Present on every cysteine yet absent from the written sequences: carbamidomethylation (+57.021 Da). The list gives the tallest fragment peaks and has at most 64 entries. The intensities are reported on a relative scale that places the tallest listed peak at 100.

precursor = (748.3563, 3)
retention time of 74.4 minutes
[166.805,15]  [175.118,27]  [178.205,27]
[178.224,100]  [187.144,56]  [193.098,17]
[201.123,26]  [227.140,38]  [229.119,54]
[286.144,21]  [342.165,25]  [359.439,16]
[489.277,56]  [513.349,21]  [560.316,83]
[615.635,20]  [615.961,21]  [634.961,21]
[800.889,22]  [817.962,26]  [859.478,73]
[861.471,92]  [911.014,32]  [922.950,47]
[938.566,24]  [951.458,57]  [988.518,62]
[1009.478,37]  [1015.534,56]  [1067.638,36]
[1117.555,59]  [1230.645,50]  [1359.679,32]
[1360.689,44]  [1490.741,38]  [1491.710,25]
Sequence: [+42.0106]-ALDGPEQMELEEGK[+114.0429]AGSGLR
Confidence: very strong
PTMs: acetylation on the N-terminus and a diglycine remnant of ubiquitin on K14
Elemental formula: C92H151N27O36S
Monoisotopic mass: 2242.0536 Da
Matched intensity: 54%
Organism: Homo sapiens
Residues whose order the peaks leave open: A1-L2, P5-Q7, G13-K14, G16-L19
Matched peaks: y1 at 175.118 | internal LD-CO at 201.123 | b2 at 227.140 | internal LD at 229.119 | b3 at 342.165 | y5 at 489.277 | y6 at 560.316 | y14-H2O^2+ at 800.889 | y8 at 859.478 | y16^2+ at 922.950 | y17^2+ at 951.458 | y9 at 988.518 | y10 at 1117.555 | y11 at 1230.645 | y12 at 1359.679 | y12 M+1 at 1360.689 | y13 at 1490.741

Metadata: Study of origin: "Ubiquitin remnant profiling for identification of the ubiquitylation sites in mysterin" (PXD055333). The specimen is from Homo sapiens. The sample: strain: HEK293T; material: cells; genotype: mysterin RING finger and ATPase mutant (H4014N/K2426A/K2775A) overexpression; extract: K-ε-GG ubiquitin remnant peptide enrichment. Peptides were generated by digestion with trypsin. Which instrument and fragmentation? Orbitrap Fusion Lumos and HCD.